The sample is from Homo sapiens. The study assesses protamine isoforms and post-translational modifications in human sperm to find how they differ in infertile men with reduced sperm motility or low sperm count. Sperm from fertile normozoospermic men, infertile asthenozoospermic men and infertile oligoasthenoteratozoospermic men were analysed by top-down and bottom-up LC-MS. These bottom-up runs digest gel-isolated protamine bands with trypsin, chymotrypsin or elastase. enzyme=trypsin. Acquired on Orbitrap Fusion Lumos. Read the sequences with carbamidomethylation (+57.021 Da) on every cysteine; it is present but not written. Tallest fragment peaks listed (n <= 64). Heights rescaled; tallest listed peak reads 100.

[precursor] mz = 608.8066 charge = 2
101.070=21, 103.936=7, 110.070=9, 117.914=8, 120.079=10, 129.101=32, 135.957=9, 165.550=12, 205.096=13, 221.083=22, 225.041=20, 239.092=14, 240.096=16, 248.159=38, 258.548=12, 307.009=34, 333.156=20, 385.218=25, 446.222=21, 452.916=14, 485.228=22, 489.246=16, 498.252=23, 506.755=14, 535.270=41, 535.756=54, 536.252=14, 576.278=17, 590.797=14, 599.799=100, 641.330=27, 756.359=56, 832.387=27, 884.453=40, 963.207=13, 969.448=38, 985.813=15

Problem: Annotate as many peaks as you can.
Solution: 248.159: y2 | 385.218: y3 | 641.330: y5 | 756.359: y6 | 884.453: y7 | 506.755: y8^2 | 535.270: y9^2 | 205.096: b2 | 333.156: b3 | 576.278: b5 | 832.387: b7 | 969.448: b8 | 485.228: b8^2 | 535.756: b9^2 | 129.101: y1-18 | 498.252: y8-17^2 | 599.799: precursor-18^2 | 101.070: imm Q | 110.070: imm H | 120.079: imm F

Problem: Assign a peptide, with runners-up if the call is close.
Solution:
1) FGQKDQQHTK (prob. 99%)

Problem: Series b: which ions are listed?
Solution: b2, b3, b5, b7, b8 and b9.